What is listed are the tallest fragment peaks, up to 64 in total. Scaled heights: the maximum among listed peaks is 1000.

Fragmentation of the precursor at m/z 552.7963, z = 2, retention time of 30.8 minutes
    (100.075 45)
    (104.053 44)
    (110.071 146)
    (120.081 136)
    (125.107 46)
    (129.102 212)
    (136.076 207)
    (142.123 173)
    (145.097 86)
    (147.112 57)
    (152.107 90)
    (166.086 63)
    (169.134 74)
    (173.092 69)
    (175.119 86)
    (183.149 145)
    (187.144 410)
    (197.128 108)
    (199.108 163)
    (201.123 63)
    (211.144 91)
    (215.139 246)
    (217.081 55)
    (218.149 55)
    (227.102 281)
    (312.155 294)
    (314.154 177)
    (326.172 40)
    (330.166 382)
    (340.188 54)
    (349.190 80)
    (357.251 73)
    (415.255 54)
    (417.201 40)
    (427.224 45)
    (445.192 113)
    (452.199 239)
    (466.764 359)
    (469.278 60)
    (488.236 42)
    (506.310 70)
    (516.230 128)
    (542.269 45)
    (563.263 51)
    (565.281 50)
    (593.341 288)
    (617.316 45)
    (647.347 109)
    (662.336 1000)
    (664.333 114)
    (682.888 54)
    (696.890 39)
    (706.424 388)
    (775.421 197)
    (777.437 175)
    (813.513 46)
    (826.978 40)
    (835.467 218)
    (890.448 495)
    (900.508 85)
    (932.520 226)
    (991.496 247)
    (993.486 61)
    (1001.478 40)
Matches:
- LTDLPICMAK (confident)
Elemental formula: C48H85N11O14S2
Precursor error: +5.6 ppm
Backbone bonds with an ion: 9 of 9
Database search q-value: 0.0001
Order taken from the database: none
Annotated peaks:
  147.11 y1
  218.15 y2
  349.19 y3
  452.20 y4
  565.28 y5
  662.34 y6
  775.42 y7
  890.45 y8
  991.50 y9
  215.14 b2
  330.17 b3
  129.10 y1-H2O
  201.12 y2-NH3
  197.13 b2-H2O
  312.16 b3-H2O
  187.14 a2
  183.15 int(LP-CO)
  211.14 int(LP)
  217.08 int(TD)
  314.15 int(PIC)
  326.17 int(DLP)
  445.19 int(PICM)
  516.23 int(PICMA)
  104.05 imm M

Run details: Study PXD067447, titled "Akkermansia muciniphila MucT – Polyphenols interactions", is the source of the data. The sample material stems from Akkermansia muciniphila ATCC BAA-835. Conditions of this sample: strain: MucT (ATCC BAA-835); material: cells; medium: basal medium; treatment: vehicle control; time: 12 h. Proteolysis was carried out with trypsin. Instrument: Orbitrap Exploris 480, HCD.